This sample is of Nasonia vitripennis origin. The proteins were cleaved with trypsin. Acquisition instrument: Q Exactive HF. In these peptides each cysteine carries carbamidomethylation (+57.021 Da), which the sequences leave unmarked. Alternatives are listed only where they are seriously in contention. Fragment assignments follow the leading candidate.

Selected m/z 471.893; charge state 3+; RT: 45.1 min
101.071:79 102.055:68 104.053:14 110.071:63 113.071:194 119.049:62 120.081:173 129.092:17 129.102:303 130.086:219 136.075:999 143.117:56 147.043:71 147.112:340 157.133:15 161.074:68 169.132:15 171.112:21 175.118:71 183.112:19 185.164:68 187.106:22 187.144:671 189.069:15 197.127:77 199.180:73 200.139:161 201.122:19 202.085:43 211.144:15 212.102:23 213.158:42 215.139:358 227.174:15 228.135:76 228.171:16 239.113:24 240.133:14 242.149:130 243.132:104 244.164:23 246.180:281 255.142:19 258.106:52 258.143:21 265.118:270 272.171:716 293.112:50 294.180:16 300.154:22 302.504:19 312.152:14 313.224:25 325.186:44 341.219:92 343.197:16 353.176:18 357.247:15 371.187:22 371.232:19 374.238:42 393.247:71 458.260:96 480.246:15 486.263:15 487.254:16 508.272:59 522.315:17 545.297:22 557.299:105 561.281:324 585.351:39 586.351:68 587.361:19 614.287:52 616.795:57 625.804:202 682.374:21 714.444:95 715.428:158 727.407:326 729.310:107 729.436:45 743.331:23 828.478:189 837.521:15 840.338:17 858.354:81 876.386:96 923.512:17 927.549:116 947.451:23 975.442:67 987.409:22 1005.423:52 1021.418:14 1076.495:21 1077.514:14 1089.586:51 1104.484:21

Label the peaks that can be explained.
E immonium = 102.055 | F immonium = 120.081 | y1-H2O = 129.102 | y1-NH3 = 130.086 | Y immonium = 136.075 | y1 = 147.112 | y3++ = 197.127 | y2-H2O = 228.171 | y2 = 246.180 | a2 = 265.118 | b2 = 293.112 | y5++ = 312.152 | y3 = 393.247 | y4 = 508.272 | y10++ = 561.281 | y11-H2O++ = 616.795 | y11++ = 625.804 | b9 = 1021.418

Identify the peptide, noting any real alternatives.
YEGGRDLDDFVK, 0.99